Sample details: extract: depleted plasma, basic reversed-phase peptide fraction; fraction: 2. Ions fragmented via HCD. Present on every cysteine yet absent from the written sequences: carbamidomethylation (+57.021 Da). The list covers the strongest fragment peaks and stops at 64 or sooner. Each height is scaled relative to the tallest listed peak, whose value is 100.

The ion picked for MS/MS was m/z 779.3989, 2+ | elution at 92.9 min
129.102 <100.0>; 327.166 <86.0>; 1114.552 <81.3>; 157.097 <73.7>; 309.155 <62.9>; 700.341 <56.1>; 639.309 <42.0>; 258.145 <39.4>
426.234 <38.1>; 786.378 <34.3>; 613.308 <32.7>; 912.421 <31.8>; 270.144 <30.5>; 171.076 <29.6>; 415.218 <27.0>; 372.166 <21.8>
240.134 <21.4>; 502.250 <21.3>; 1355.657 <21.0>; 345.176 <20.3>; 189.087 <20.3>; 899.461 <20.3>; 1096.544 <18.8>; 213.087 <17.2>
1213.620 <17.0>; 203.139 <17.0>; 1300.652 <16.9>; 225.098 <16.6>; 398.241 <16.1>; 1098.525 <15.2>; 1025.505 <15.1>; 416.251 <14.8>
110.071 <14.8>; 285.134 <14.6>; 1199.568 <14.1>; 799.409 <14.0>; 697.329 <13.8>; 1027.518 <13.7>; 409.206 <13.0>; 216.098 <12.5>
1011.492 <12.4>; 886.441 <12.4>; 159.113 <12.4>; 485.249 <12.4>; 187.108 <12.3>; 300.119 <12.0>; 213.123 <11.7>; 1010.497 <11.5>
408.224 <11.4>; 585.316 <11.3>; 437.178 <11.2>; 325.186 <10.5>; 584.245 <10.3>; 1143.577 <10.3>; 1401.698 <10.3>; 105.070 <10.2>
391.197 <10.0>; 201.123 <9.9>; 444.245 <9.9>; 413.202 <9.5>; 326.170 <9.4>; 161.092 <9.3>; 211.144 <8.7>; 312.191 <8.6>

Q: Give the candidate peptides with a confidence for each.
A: GVTSVSQIFHSPDLA, probability 0.99

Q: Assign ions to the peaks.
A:
203.139: y(2)
415.218: y(4)
502.250: y(5)
639.309: y(6)
786.378: y(7)
899.461: y(8)
1027.518: y(9)
1114.552: y(10)
1213.620: y(11)
1300.652: y(12)
1401.698: y(13)
157.097: b(2)
258.145: b(3)
345.176: b(4)
444.245: b(5)
1143.577: b(11)
1355.657: b(13)
1010.497: y(9)-NH3
1096.544: y(10)-H2O
240.134: b(3)-H2O
327.166: b(4)-H2O
426.234: b(5)-H2O
129.102: a(2)
416.251: a(5)
159.113: int SV-CO
161.092: int TS-CO
171.076: int TS-H2O
187.108: int SV
189.087: int TS
201.123: int VT
213.087: int PD
216.098: int SQ
225.098: int HS
285.134: int FH
300.119: int SPD
326.170: int PDL
372.166: int FHS
413.202: int SPDL
437.178: int HSPD
485.249: int IFHS
110.071: imm(H)
1011.492: y(9)-NH3+i

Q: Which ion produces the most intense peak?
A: The ion at m/z 129.102 is a(2), corresponding to the first 2 residues (GV), charge 1+, minus CO.

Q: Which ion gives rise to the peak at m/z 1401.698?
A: The ion y(13) accounts for m/z 1401.698: the last 13 residues (TSVSQIFHSPDLA), charge 1+.

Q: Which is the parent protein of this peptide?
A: Plasma protease C1 inhibitor (SERPING1, P05155), residues 217 to 231.

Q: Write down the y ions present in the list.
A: y2, y4, y5, y6, y7, y8, y9, y10, y11, y12 and y13.